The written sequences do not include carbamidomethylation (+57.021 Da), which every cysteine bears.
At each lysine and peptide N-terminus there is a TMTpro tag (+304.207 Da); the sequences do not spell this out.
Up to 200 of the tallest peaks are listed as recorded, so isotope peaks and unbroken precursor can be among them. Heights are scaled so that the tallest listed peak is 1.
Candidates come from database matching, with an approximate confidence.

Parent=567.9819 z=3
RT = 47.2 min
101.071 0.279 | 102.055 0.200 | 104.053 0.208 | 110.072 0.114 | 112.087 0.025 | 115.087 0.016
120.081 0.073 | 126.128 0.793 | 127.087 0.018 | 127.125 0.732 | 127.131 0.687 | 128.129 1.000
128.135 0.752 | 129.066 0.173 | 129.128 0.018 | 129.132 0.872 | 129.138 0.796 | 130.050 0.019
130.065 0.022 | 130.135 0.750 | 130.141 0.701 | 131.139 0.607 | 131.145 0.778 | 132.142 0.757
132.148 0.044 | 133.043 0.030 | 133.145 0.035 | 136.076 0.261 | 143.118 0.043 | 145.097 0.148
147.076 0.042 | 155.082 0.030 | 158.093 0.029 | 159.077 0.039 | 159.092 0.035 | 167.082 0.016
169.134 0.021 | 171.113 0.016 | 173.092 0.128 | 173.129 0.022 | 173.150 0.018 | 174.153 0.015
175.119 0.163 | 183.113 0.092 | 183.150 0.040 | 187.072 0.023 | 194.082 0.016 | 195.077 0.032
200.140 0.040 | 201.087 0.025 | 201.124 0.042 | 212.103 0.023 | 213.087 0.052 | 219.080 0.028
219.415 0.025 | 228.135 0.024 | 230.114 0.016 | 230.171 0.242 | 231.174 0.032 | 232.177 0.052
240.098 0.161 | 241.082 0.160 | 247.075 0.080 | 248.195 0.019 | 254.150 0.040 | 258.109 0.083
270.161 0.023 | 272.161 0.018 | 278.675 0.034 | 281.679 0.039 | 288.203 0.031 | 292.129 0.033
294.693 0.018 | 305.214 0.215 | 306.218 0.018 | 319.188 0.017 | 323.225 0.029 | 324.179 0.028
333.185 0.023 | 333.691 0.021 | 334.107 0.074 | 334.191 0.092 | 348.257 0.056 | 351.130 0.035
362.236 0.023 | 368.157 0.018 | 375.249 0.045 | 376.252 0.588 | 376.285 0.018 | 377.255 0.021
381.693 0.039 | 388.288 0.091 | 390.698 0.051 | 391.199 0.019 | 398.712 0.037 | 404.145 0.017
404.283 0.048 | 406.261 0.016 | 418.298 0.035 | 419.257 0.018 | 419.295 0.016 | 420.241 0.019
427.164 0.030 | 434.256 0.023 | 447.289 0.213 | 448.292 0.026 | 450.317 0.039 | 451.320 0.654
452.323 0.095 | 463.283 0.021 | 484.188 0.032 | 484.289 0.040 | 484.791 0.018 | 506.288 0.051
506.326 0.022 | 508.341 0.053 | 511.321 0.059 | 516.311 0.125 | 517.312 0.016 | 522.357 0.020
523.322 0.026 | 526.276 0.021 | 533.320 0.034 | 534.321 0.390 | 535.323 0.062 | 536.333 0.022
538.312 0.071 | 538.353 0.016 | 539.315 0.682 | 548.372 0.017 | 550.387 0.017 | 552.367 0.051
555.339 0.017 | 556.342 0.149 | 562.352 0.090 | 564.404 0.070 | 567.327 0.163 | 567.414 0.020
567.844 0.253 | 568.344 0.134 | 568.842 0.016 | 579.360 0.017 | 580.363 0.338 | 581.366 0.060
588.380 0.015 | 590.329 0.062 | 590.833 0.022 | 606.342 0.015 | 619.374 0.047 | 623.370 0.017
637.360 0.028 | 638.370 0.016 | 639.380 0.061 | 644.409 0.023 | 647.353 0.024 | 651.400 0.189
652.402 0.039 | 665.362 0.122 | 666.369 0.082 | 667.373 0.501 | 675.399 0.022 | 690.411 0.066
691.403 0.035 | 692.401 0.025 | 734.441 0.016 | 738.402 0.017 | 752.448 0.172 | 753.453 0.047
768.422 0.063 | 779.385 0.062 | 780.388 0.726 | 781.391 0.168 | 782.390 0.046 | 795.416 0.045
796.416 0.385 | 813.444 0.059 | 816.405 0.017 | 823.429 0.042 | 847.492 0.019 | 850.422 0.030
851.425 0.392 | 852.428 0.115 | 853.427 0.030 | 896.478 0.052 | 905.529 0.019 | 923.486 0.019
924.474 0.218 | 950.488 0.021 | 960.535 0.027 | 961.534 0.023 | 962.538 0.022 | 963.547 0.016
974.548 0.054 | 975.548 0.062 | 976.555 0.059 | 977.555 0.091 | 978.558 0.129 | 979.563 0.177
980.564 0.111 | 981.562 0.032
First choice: AASMDAVTAEK
Assignment confidence: 99%
Modified residues: only the fixed ones; Elemental formula: C60[13C]14H126N14[15N]4O24S; Share of listed intensity explained: 63%; Bond coverage: 10 of 10; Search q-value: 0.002; Observed mass: 1700.924 Da; Cleavage: one end was not made by the enzyme; Residues the ladder does not order: none
Identified fragments: 451.320 is y1+, 580.363 is y2+, 651.400 is y3+, 752.448 is y4+, 376.252 is b1+, 447.289 is b2+, 534.321 is b3+, 665.362 is b4+, 780.388 is b5+, 851.425 is b6+, 950.488 is b7+, 562.352 is y2-H2O+, 281.679 is y2-H2O++, 734.441 is y4-H2O+, 905.529 is y6-NH3+, 516.311 is b3-H2O+, 647.353 is b4-H2O+, 348.257 is a1+, 419.295 is a2+, 506.326 is a3+, 823.429 is a6+, 254.150 is internal AVT-H2O, 272.161 is internal AVT, 334.107 is internal SMD, 102.055 is immonium E, 104.053 is immonium M, 305.214 is whole tag, 126.128 is tag reporter, 127.125 is tag reporter, 127.131 is tag reporter, 128.129 is tag reporter, 128.135 is tag reporter, 129.128 is tag reporter, 129.132 is tag reporter, 129.138 is tag reporter, 130.135 is tag reporter, 130.141 is tag reporter, 131.139 is tag reporter, 131.145 is tag reporter, 132.142 is tag reporter, 132.148 is tag reporter, 133.145 is tag reporter, 306.218 is whole tag isotope, 377.255 is b1+ isotope, 448.292 is b2+ isotope, 452.323 is y1+ isotope, 517.312 is b3-H2O+ isotope, 535.323 is b3+ isotope, 581.366 is y2+ isotope, 652.402 is y3+ isotope, 666.369 is b4+ isotope, 753.453 is y4+ isotope, 781.391 is b5+ isotope, 782.390 is b5+ 2nd isotope, 852.428 is b6+ isotope, 853.427 is b6+ 2nd isotope

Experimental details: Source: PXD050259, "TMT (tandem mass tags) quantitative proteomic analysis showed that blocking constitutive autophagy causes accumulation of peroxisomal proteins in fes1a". Biological source: Arabidopsis thaliana. Conditions of this sample: material: seedlings; medium: MS solid medium. The proteins had been digested by trypsin. Recorded with HCD fragmentation (instrument: Q Exactive HF).